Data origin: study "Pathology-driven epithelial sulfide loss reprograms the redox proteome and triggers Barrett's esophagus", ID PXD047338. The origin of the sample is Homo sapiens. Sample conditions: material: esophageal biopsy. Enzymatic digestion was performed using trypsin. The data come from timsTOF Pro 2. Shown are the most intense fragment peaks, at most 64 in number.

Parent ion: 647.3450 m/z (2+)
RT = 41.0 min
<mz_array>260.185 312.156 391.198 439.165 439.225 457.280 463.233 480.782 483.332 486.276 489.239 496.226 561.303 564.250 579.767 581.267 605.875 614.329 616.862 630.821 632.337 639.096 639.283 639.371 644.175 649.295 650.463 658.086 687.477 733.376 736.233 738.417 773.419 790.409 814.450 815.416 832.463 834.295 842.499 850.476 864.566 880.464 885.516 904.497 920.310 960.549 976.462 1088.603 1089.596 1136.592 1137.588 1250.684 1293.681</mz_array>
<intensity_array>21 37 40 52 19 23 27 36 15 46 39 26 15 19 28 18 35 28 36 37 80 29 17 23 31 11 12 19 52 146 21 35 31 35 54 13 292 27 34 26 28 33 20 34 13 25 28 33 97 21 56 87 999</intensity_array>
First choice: FGEKVTQLTDR, firm
Calculated mass: 1292.6725 Da | Precursor error: +2.3 ppm | Explained intensity: 63% | Bond coverage: 7 of 10 | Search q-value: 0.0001 | Protein match: Desmoplakin (DSP, P15924) | Precursor neutral mass: 1292.675 Da | Residues the ladder does not order: F1-G2, T9-R11
Labelled peaks:
391.198 y3
632.337 y5
733.376 y6
832.463 y7
960.549 y8
480.782 y8++
1089.596 y9
561.303 b5
790.409 b7
486.276 y4-H2O
614.329 y5-H2O
814.450 y7-H2O
815.416 y7-NH3
1293.681 prec
457.280 internal KVTQ